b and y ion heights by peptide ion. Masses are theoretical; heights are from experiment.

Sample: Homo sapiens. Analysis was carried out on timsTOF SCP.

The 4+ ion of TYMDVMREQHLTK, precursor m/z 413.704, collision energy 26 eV
m/z:248.16, y:74.7, ion:y2 | m/z:361.24, y:30.0, ion:y3 | m/z:449.20, y:37.5, ion:b7++ | m/z:456.26, y:47.4, ion:y7++ | m/z:498.30, y:54.9, ion:y4 | m/z:521.78, y:51.0, ion:y8++ | m/z:571.31, y:26.9, ion:y9++ | m/z:626.36, y:31.2, ion:y5 | m/z:628.82, y:100.0, ion:y10++ | m/z:694.34, y:92.5, ion:y11++
m/z:755.40, y:22.1, ion:y6 | m/z:897.40, y:37.9, ion:b7 | m/z:911.51, y:18.6, ion:y7 | m/z:1042.55, y:20.6, ion:y8

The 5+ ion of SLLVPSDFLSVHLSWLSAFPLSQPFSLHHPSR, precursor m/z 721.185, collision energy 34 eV
m/z:314.21, y:34.7, ion:b3 | m/z:359.20, y:68.0, ion:y3 | m/z:413.28, y:32.7, ion:b4 | m/z:496.26, y:45.3, ion:y4 | m/z:539.28, y:100.0, ion:y9++ | m/z:703.37, y:46.7, ion:y12++ | m/z:751.90, y:38.7, ion:y13++ | m/z:833.44, y:53.3, ion:y7 | m/z:860.95, y:59.3, ion:y15++ | m/z:1077.56, y:19.3, ion:y9

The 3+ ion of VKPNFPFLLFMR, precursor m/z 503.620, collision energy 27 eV
m/z:453.23, y:81.2, ion:y3 | m/z:566.31, y:85.9, ion:y4 | m/z:679.40, y:100.0, ion:y5 | m/z:943.54, y:71.9, ion:b8 | m/z:1184.63, y:14.1, ion:y9

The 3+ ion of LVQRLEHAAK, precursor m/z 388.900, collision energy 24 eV
m/z:289.19, y:22.5, ion:y3 | m/z:341.22, y:15.1, ion:b3 | m/z:426.25, y:2.7, ion:y4 | m/z:438.76, y:26.3, ion:b7++ | m/z:474.27, y:38.5, ion:b8++ | m/z:476.77, y:100.0, ion:y8++ | m/z:526.30, y:33.1, ion:y9++ | m/z:555.29, y:11.9, ion:y5 | m/z:668.37, y:18.9, ion:y6 | m/z:739.45, y:12.2, ion:b6

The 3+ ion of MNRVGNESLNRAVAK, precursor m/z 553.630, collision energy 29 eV
m/z:401.19, y:34.9, ion:b7++ | m/z:579.81, y:71.1, ion:y11++ | m/z:629.35, y:83.2, ion:y12++ | m/z:658.40, y:100.0, ion:y6 | m/z:721.37, y:96.6, ion:b13++ | m/z:756.89, y:47.0, ion:b14++ | m/z:801.37, y:53.7, ion:b7 | m/z:888.40, y:34.2, ion:b8 | m/z:1001.48, y:55.7, ion:b9

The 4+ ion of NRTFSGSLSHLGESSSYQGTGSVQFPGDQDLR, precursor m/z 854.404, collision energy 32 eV
m/z:288.20, y:71.4, ion:y2 | m/z:400.70, y:50.0, ion:y7++ | m/z:474.23, y:71.4, ion:y8++ | m/z:531.29, y:53.2, ion:y4 | m/z:538.26, y:100.0, ion:y9++ | m/z:544.27, y:62.4, ion:b10++ | m/z:587.80, y:76.6, ion:y10++ | m/z:631.31, y:47.4, ion:y11++ | m/z:659.82, y:87.0, ion:y12++ | m/z:703.34, y:54.5, ion:y6
m/z:737.36, y:66.2, ion:b14++ | m/z:800.39, y:72.1, ion:y7 | m/z:824.39, y:81.8, ion:b16++ | m/z:905.92, y:61.0, ion:b17++ | m/z:947.46, y:22.7, ion:y8 | m/z:950.47, y:39.0, ion:b9 | m/z:969.95, y:76.6, ion:b18++ | m/z:971.45, y:71.4, ion:y18++ | m/z:998.46, y:36.4, ion:b19++ | m/z:1075.52, y:37.0, ion:y9
m/z:1077.50, y:56.5, ion:b21++ | m/z:1121.01, y:79.2, ion:b22++ | m/z:1170.55, y:42.2, ion:b23++ | m/z:1261.62, y:29.9, ion:y11 | m/z:1318.64, y:44.8, ion:y12

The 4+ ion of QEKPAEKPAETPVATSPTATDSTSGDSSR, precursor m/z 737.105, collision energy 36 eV
m/z:262.15, y:34.4, ion:y2 | m/z:349.18, y:49.6, ion:y3 | m/z:386.20, y:30.4, ion:b3 | m/z:464.21, y:48.3, ion:y4 | m/z:490.26, y:40.9, ion:b9++ | m/z:521.23, y:61.3, ion:y5 | m/z:554.29, y:48.3, ion:b5 | m/z:605.31, y:100.0, ion:b11++ | m/z:608.26, y:49.1, ion:y6 | m/z:641.28, y:60.9, ion:y13++
m/z:683.34, y:54.3, ion:b6 | m/z:684.80, y:61.7, ion:y14++ | m/z:703.37, y:44.3, ion:b13++ | m/z:709.31, y:27.8, ion:y7 | m/z:735.32, y:33.0, ion:y15++ | m/z:738.89, y:12.2, ion:b14++ | m/z:789.41, y:49.6, ion:b15++ | m/z:796.34, y:59.1, ion:y8 | m/z:832.93, y:55.2, ion:b16++ | m/z:911.37, y:50.9, ion:y9
m/z:931.98, y:34.4, ion:b18++ | m/z:1012.42, y:23.0, ion:y10 | m/z:1083.45, y:33.0, ion:y11 | m/z:1108.56, y:35.2, ion:b10 | m/z:1184.50, y:28.3, ion:y12 | m/z:1209.61, y:28.7, ion:b11

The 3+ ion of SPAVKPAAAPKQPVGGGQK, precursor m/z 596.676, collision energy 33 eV
m/z:256.13, y:23.3, ion:b3 | m/z:273.16, y:21.1, ion:y6++ | m/z:275.17, y:22.9, ion:y2 | m/z:321.68, y:25.5, ion:y7++ | m/z:332.19, y:19.4, ion:y3 | m/z:355.20, y:25.1, ion:b4 | m/z:361.71, y:15.0, ion:b8++ | m/z:389.21, y:19.6, ion:y4 | m/z:397.23, y:25.5, ion:b9++ | m/z:445.76, y:27.7, ion:b10++
m/z:446.24, y:25.8, ion:y5 | m/z:449.76, y:18.9, ion:y9++ | m/z:483.29, y:9.9, ion:b5 | m/z:498.29, y:22.5, ion:y10++ | m/z:509.81, y:26.7, ion:b11++ | m/z:533.80, y:19.8, ion:y11++ | m/z:545.30, y:14.8, ion:y6 | m/z:569.32, y:17.4, ion:y12++ | m/z:573.84, y:21.8, ion:b12++ | m/z:580.35, y:17.0, ion:b6
m/z:604.84, y:14.5, ion:y13++ | m/z:622.36, y:28.6, ion:b13++ | m/z:642.36, y:80.4, ion:y7 | m/z:651.38, y:7.7, ion:b7 | m/z:653.37, y:100.0, ion:y14++ | m/z:717.41, y:35.7, ion:y15++ | m/z:722.42, y:19.8, ion:b8 | m/z:757.43, y:17.0, ion:b17++ | m/z:766.95, y:17.0, ion:y16++ | m/z:770.42, y:47.4, ion:y8
m/z:793.46, y:28.0, ion:b9 | m/z:802.47, y:10.4, ion:y17++ | m/z:850.99, y:15.7, ion:y18++ | m/z:890.51, y:9.7, ion:b10 | m/z:898.51, y:14.3, ion:y9 | m/z:995.56, y:12.5, ion:y10 | m/z:1018.60, y:20.3, ion:b11 | m/z:1066.60, y:8.6, ion:y11 | m/z:1305.73, y:3.8, ion:y14

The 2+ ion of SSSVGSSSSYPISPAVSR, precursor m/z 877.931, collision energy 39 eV
m/z:262.15, y:58.0, ion:y2 | m/z:361.17, y:41.5, ion:b4 | m/z:361.22, y:9.6, ion:y3 | m/z:418.19, y:35.6, ion:b5 | m/z:505.23, y:70.2, ion:b6 | m/z:529.31, y:100.0, ion:y5 | m/z:592.26, y:50.5, ion:b7 | m/z:616.34, y:61.7, ion:y6 | m/z:679.29, y:54.2, ion:b8 | m/z:729.43, y:23.4, ion:y7
m/z:766.32, y:44.1, ion:b9 | m/z:826.48, y:83.0, ion:y8 | m/z:929.38, y:41.0, ion:b10 | m/z:989.54, y:42.0, ion:y9 | m/z:1076.57, y:38.8, ion:y10 | m/z:1139.52, y:49.5, ion:b12 | m/z:1163.61, y:23.4, ion:y11 | m/z:1250.64, y:13.8, ion:y12 | m/z:1337.67, y:30.3, ion:y13 | m/z:1394.69, y:22.3, ion:y14

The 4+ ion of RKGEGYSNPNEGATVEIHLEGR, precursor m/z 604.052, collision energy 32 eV
m/z:361.18, y:21.1, ion:y3 | m/z:362.71, y:65.0, ion:y6++ | m/z:446.72, y:46.3, ion:b8++ | m/z:474.27, y:3.7, ion:y4 | m/z:495.24, y:16.7, ion:b9++ | m/z:527.29, y:50.0, ion:y9++ | m/z:528.29, y:15.9, ion:b5 | m/z:562.81, y:38.6, ion:y10++ | m/z:591.32, y:100.0, ion:y11++ | m/z:611.33, y:36.2, ion:y5
m/z:616.79, y:22.4, ion:b11++ | m/z:655.84, y:67.9, ion:y12++ | m/z:691.35, y:29.3, ion:b6 | m/z:712.86, y:29.3, ion:y13++ | m/z:724.41, y:19.1, ion:y6 | m/z:761.39, y:54.1, ion:y14++ | m/z:778.38, y:32.9, ion:b7 | m/z:853.45, y:18.7, ion:y7 | m/z:892.43, y:30.9, ion:b8 | m/z:952.52, y:13.4, ion:y8
m/z:1053.57, y:37.8, ion:y9

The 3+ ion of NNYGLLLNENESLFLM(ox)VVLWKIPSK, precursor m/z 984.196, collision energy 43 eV
m/z:331.20, y:37.5, ion:y3 | m/z:392.16, y:84.6, ion:b3 | m/z:449.18, y:100.0, ion:b4 | m/z:572.38, y:33.8, ion:y5 | m/z:758.46, y:14.0, ion:y6 | m/z:788.43, y:57.4, ion:b7 | m/z:960.54, y:58.8, ion:y16++ | m/z:1082.08, y:70.6, ion:y18++

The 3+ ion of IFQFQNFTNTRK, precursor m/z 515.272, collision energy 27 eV
m/z:261.16, y:80.8, ion:b2 | m/z:303.21, y:45.9, ion:y2 | m/z:389.22, y:56.8, ion:b3 | m/z:440.74, y:69.9, ion:y7++ | m/z:518.30, y:65.1, ion:y4 | m/z:536.29, y:38.4, ion:b4 | m/z:578.30, y:65.8, ion:y9++ | m/z:619.35, y:6.2, ion:y5 | m/z:642.33, y:100.0, ion:y10++ | m/z:715.86, y:48.6, ion:y11++
m/z:766.42, y:62.3, ion:y6 | m/z:778.39, y:55.5, ion:b6 | m/z:880.46, y:52.1, ion:y7 | m/z:1008.52, y:41.8, ion:y8 | m/z:1155.59, y:23.3, ion:y9